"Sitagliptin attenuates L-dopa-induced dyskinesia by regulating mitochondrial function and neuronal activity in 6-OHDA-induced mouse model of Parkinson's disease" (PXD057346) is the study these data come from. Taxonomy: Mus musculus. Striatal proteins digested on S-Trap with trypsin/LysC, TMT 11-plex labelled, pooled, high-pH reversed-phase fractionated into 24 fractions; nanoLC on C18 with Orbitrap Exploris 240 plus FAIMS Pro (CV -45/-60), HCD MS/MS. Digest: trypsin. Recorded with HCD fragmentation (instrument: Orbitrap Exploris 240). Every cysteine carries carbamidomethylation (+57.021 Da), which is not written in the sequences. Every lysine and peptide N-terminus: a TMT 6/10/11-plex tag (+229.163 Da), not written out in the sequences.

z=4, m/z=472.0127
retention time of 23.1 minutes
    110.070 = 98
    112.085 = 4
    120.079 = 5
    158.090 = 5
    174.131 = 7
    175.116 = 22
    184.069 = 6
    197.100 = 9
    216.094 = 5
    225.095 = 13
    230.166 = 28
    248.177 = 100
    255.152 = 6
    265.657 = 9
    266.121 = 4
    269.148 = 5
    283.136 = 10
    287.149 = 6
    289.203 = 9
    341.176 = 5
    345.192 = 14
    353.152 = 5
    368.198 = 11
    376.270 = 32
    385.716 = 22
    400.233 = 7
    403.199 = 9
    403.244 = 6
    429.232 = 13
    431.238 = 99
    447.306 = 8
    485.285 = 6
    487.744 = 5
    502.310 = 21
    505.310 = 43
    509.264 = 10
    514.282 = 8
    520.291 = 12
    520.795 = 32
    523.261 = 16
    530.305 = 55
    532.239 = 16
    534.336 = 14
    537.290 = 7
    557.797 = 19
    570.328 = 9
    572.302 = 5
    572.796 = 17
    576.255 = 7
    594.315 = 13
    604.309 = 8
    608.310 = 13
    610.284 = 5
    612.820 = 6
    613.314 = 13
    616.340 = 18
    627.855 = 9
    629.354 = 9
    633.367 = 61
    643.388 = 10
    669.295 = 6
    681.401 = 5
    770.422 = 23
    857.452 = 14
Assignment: NSVLQSGLSHQEK
Match confidence: 0.99
Close rivals: nothing close
Formula: C75[13C]8H139N21[15N]2O26; Mass error: -13.4 ppm; Intensity explained: 57%; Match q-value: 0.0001; From protein: AMP deaminase 3 (Ampd3, O08739); Protein's organism: Mus musculus; Precursor neutral mass: 1884.022 Da; Residues the ladder does not order: N1-S2, G7-L8
Annotated peaks: 110.070 imm. H, 197.100 SH-CO internal, 216.094 QS internal, 225.095 SH internal, 230.166 tag ion, 266.121 HQ internal, 353.152 SHQ internal, 376.270 y1, 385.716 y4++, 403.244 a2, 429.232 y5++, 431.238 b2, 502.310 a3, 505.310 y2, 514.282 y7++, 530.305 b3, 557.797 y8++, 612.820 y9-H2O++, 613.314 y9-NH3++, 616.340 y3-NH3, 633.367 y3, 643.388 b4, 770.422 y4, 857.452 y5